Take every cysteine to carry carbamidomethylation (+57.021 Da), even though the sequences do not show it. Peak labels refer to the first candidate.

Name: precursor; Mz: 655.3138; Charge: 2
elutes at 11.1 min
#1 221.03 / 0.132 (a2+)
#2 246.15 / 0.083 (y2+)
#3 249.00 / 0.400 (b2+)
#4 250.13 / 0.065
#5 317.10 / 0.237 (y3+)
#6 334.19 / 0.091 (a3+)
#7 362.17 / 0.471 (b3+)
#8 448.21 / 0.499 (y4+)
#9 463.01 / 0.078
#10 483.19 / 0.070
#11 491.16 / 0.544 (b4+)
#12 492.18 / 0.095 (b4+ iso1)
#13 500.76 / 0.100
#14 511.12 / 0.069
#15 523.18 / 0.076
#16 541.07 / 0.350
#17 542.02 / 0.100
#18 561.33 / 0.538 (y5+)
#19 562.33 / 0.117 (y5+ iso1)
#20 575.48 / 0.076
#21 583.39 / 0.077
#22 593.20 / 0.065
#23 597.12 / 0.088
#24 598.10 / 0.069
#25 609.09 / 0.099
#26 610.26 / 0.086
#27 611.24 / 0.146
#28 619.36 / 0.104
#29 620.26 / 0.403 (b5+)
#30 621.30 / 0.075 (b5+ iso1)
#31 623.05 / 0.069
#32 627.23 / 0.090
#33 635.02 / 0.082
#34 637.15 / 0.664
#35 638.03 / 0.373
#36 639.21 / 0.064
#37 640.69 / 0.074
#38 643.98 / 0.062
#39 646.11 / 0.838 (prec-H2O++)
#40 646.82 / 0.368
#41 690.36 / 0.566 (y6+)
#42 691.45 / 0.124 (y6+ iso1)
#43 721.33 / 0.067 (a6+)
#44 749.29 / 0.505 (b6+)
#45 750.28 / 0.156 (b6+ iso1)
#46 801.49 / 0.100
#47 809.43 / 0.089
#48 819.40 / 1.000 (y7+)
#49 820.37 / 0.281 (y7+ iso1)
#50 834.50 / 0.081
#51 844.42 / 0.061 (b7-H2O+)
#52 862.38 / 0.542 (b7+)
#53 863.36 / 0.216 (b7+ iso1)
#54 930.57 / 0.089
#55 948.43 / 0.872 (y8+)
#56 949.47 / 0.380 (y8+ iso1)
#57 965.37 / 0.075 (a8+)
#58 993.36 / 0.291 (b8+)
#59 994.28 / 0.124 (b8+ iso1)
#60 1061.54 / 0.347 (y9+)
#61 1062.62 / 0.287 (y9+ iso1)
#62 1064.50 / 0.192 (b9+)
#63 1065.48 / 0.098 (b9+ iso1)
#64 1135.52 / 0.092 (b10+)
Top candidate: (-17.03)-QHLEEELMAAR
Assignment confidence: high
Modifications: cyclisation to pyroglutamate on the N-terminus | Molecular formula: C55H88N16O19S | Precursor mass error: -0.1 ppm | Share of listed intensity explained: 73% | Organism: Mus musculus | Observed mass: 1308.613 Da

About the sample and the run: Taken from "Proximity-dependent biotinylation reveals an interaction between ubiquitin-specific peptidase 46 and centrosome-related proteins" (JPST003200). The analysed material came from Mus musculus. Streptavidin pull-down of biotinylated proteins, SDS-PAGE cut into 15 slices per lane, in-gel trypsin digestion; nanoLC C18 with LTQ-Orbitrap Velos Pro, top-12 data-dependent ion-trap CID, Mascot search. Sample conditions: strain: Neuro2a; material: cells; treatment: biotin; extract: streptavidin pull-down, SDS-PAGE gel slice, in-gel trypsin digest; method: nanoLC C18, LTQ-Orbitrap Velos Pro, data-dependent CID. The protease here was trypsin. Fragment tolerance: 0.5 m/z.